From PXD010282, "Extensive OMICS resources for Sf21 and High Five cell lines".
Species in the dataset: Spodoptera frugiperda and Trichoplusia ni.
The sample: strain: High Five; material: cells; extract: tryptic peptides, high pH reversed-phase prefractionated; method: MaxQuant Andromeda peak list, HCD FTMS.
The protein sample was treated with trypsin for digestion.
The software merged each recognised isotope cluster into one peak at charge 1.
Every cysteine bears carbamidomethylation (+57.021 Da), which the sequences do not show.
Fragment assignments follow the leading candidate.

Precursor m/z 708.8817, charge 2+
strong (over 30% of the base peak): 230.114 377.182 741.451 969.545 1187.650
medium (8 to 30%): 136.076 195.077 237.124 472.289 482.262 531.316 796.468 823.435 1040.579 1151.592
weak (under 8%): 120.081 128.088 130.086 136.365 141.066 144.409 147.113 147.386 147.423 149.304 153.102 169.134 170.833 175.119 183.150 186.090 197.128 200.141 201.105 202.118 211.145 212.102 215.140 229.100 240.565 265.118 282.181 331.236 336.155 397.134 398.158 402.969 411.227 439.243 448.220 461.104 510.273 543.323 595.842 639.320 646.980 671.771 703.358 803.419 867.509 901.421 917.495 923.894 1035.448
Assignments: 120.081 is immonium F; 130.086 is y1-NH3; 147.113 is y1; 183.150 is int. PI-CO; 201.105 is int. PM-CO; 202.118 is a2; 211.145 is int. PI; 212.102 is b2-H2O; 229.100 is int. PM; 230.114 is b2; 282.181 is int. PIA; 331.236 is y3; 377.182 is b3; 411.227 is int. PIAE; 448.220 is b4; 482.262 is int. PIAEA; 510.273 is int. PMPIA; 531.316 is y5; 639.320 is int. PMPIAE; 741.451 is y7; 969.545 is y9; 1040.579 is y10; 1187.650 is y11
Proposed peptide: TQFAPMPIAEAIK (99%)
Mods: none; Formula: C65H105N15O18S; Monoisotopic mass: 1415.7483 Da; Cleavages seen: 7 of 12; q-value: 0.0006; Organism: Trichoplusia ni; Residues whose order the peaks leave open: T1-Q2, P5-M6, P7-I8, A9-E10, A11-I12